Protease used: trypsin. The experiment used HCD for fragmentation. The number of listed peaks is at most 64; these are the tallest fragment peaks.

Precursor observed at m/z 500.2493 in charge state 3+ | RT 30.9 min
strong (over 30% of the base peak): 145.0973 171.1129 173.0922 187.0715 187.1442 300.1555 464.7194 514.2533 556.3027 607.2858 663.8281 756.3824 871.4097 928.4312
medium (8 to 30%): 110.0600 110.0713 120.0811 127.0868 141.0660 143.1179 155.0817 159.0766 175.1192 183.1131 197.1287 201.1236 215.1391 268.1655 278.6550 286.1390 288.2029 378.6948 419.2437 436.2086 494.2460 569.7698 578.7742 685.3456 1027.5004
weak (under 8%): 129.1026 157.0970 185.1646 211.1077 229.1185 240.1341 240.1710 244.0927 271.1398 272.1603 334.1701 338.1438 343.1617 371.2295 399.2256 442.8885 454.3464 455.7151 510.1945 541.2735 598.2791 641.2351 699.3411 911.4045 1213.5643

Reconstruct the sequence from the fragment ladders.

Precursor at m/z 500.2493 and 3+, hence neutral mass 1497.726 Da.

y series, C-terminal end first, starting from the mass of water plus a proton (19.018):
y1 175.1192: +156.1014 = R
y2 288.2029: +113.0837 = L/I
y3 419.2437: +131.0408 = M
y4 556.3027: +137.0590 = H
y5 685.3456: +129.0429 = E
y6 756.3824: +71.0368 = A
y7 871.4097: +115.0273 = perhaps D
y8 928.4312: +57.0215 = G
y9 1027.5004: +99.0692 = V
y? 1213.5643: +186.0639 = a gap that may be W, or A + D, or E + G (this step gives no order)
From: last y ion; to: whole peptide (MH+); difference: 285.17 = residues left unassigned

Combined: <gap 285.17><gap 186.0639>VG<gap 115.0273>AEHMLR. These steps give only the mass of each gap. Each L may be isoleucine.

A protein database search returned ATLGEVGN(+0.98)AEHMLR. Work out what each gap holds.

ATL weighs 285.169, for the gap of 285.17.
GE weighs 186.064, for the gap of 186.0639.
N(+0.98) weighs 115.027, for the gap of 115.0273.
Total: 1497.725 Da calculated, 1497.726 Da from the precursor.

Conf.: 99%
Annotated peaks: 110.07 immonium H, 129.10 int VG-CO, 143.12 int LG-CO, 145.10 a2, 155.08 b2-H2O, 157.10 int VG, 159.08 int GE-CO, 171.11 int LG, 173.09 b2, 175.12 y1, 187.07 int GE, 187.14 int TL-CO, 197.13 int TL-H2O, 201.12 int EV-CO, 211.11 int EV-H2O, 215.14 int TL, 229.12 int EV, 244.09 int GN(+0.98)A, 268.17 b3-H2O, 272.16 int TLG, 278.66 y4^2, 286.14 int GEV, 288.20 y2, 300.16 int LGE, 334.17 y5-H2O^2, 338.14 int AEH, 343.16 int GEVG, 378.69 y6^2, 399.23 int LGEV, 419.24 y3, 436.21 y7^2, 442.89 y12^3, 455.72 y8-H2O^2, 464.72 y8^2, 494.25 p-H2O^3, 514.25 y9^2, 556.30 y4, 569.77 y10-H2O^2, 578.77 y10^2, 598.28 y11-H2O^2, 607.29 y11^2, 663.83 y12^2, 685.35 y5, 756.38 y6, 871.41 y7, 911.40 y8-NH3, 928.43 y8, 1027.50 y9, 1213.56 y11